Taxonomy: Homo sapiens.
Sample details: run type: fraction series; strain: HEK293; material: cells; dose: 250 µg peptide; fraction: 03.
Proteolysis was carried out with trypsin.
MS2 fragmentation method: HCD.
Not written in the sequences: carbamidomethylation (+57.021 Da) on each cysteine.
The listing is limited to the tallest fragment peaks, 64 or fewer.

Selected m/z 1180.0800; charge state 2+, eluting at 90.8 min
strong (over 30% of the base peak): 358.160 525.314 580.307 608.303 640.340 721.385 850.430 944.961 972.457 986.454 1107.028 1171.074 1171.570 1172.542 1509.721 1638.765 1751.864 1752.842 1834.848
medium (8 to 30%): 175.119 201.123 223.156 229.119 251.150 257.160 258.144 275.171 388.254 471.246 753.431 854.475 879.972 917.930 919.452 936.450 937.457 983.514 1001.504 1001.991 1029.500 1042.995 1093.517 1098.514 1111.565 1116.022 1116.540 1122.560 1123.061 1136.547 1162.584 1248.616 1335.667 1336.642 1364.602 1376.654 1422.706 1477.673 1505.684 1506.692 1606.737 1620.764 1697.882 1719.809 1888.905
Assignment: DIELHLESSSHQETLDHIQK
Assignment confidence: very strong
Not ruled out: none
Elemental formula: C100H159N29O37
Calculated mass: 2358.1452 Da
Precursor error: +0.1 ppm
Share of listed intensity explained: 83%
Protein: DBIRD complex subunit ZNF326 (ZNF326, Q5BKZ1)
Protein positions: 326-345
Organism: Homo sapiens
Measured neutral mass: 2358.145 Da
Peaks accounted for: 275.171 [y2+], 388.254 [y3+], 525.314 [y4+], 640.340 [y5+], 753.431 [y6+], 854.475 [y7+], 983.514 [y8+], 1111.565 [y9+], 1248.616 [y10+], 1335.667 [y11+], 1422.706 [y12+], 1509.721 [y13+], 1638.765 [y14+], 1751.864 [y15+], 1888.905 [y16+], 944.961 [y16++], 1001.504 [y17++], 1122.560 [y19++], 229.119 [b2+], 358.160 [b3+], 471.246 [b4+], 608.303 [b5+], 721.385 [b6+], 850.430 [b7+], 937.457 [b8+], 1376.654 [b12+], 1505.684 [b13+], 1606.737 [b14+], 1719.809 [b15+], 1834.848 [b16+], 917.930 [b16++], 986.454 [b17++], 1042.995 [b18++], 1107.028 [b19++], 257.160 [y2-H2O+], 258.144 [y2-NH3+], 1620.764 [y14-H2O+], 936.450 [y16-NH3++], 919.452 [b8-H2O+], 1093.517 [b10-H2O+], 1098.514 [b19-NH3++], 201.123 [a2+], 580.307 [a5+], 1171.074 [parent-H2O++], 1171.570 [parent-NH3++], 223.156 [int. LH-CO], 251.150 [int. LH], 1123.061 [y19++ M+1], 1506.692 [b13+ M+1]